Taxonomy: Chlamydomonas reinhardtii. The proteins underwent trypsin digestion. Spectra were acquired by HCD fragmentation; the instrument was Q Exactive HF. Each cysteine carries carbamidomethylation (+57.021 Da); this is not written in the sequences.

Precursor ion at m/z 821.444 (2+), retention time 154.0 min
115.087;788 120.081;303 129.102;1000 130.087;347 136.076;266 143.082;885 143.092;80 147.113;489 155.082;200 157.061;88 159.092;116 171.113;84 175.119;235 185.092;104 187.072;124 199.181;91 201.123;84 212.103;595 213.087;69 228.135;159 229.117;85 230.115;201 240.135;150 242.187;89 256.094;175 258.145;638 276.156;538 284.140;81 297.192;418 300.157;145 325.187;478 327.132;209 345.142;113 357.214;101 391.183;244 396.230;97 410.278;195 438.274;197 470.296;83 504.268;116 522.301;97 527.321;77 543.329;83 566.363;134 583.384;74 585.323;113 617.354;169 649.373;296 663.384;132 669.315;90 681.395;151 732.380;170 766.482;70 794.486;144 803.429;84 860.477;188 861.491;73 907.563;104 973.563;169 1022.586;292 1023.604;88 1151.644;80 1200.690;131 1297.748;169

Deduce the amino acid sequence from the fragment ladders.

In neutral form, the 2+ precursor at m/z 821.444 has a mass of 1640.873 Da.

y series, reading in from the C-terminus, initial value water plus a proton (19.018):
y1 147.113: +128.095 = K
y2 276.156: +129.043 = E
y3 391.183: +115.027 = D
y4 504.268: +113.085 = L/I
y5 617.354: +113.086 = L/I
y6 732.380: +115.026 = D
y7 860.477: +128.097 = K
y8 973.563: +113.086 = L/I
y(n) 1200.690: +227.127 = possibly A + R, or L/I + N, or Q + V
y(n) 1297.748: +97.058 = P
From: last y ion; to: whole peptide (MH+); difference: 344.13 = a gap, not read here

Take a proton (1.007) as the start and read the b series from the N-terminus:
b2 143.082: +142.075 = perhaps A + A
b3 230.115: +87.033 = S
b4 345.142: +115.027 = D
b(n) 669.315: +324.173 = a gap, not read here

Combined: <gap 142.075>SDP<gap 227.127>LKDLLDEK. These steps give only the mass of each gap. Leu and Ile weigh the same, so both are written L.

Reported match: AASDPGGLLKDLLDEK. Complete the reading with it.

142.075 Da is AA, whose residues add up to 142.074.
227.127 Da is GGL, whose residues add up to 227.127.
Its calculated mass is 1640.862 Da, and the precursor gives 1640.873.

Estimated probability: 99%
Fragment ions: {"115.09": "a2+", "129.10": "y1-H2O+", "130.09": "y1-NH3+", "143.08": "b2+", "147.11": "y1+", "155.08": "PG internal", "171.11": "GL internal", "185.09": "DP-CO internal", "201.12": "DL-CO internal", "212.10": "b3-H2O+", "213.09": "DP internal", "228.14": "GGL internal", "229.12": "DL internal", "230.12": "b3+", "242.19": "LK internal", "258.15": "y2-H2O+", "276.16": "y2+", "325.19": "PGGL internal", "327.13": "b4-H2O+", "345.14": "b4+", "357.21": "LKD internal", "391.18": "y3+", "438.27": "PGGLL internal", "470.30": "LLKD internal", "504.27": "y4+", "617.35": "y5+", "649.37": "y12++", "669.32": "b8+", "732.38": "y6+", "860.48": "y7+", "973.56": "y8+", "1200.69": "y11+", "1297.75": "y12+"}